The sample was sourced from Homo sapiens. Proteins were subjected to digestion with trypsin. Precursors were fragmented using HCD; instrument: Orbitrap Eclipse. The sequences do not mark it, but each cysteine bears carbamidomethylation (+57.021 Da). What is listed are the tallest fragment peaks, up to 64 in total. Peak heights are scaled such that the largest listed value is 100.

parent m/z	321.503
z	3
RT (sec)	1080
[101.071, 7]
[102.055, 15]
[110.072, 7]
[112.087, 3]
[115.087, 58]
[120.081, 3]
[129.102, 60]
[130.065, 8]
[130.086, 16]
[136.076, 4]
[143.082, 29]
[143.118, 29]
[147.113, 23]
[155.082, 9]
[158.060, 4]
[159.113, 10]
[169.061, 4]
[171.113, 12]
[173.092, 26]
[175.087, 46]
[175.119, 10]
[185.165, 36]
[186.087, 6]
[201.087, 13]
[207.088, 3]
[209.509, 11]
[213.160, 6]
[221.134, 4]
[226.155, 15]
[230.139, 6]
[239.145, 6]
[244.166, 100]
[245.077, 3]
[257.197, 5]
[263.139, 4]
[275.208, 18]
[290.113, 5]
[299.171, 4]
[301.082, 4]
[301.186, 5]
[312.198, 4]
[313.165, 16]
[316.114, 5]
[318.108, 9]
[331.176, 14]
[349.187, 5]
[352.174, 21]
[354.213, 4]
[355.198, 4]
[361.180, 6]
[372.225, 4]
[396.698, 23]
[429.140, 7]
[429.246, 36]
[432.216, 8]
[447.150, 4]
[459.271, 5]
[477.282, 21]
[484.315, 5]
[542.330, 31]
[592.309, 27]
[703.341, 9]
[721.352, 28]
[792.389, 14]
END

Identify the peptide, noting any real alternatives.
VAAEDW[Oxidation]KK, 0.90

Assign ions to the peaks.
147.113 [y1 +K]; 275.208 [y2 +K]; 477.282 [y3 +W[Oxidation]]; 239.145 [y3^2+]; 592.309 [y4 +D]; 721.352 [y5 +E]; 361.180 [y5^2+]; 792.389 [y6 +A]; 396.698 [y6^2+]; 432.216 [y7^2+ +A]; 171.113 [b2 +VA]; 129.102 [y1-H2O]; 130.086 [y1-NH3]; 257.197 [y2-H2O]; 459.271 [y3-H2O]; 703.341 [y5-H2O]; 352.174 [y5-H2O^2+]; 143.118 [a2]; 316.114 [int AED]; 429.140 [int EDW[Oxidation]-H2O]; 447.150 [int EDW[Oxidation]]; 102.055 [immonium E]

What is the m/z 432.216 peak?
The m/z 432.216 peak is y7^2+, meaning the last 7 residues (AAEDWKK), charge 2+.

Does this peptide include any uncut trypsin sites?
1, on the C-terminal side of K7.

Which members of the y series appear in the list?
y1, y2, y3, y4, y5, y6 and y7.

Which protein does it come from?
Immunoglobulin alpha-2 heavy chain (P0DOX2), residues 402 to 409; the same sequence is also encoded elsewhere (other genes: 2).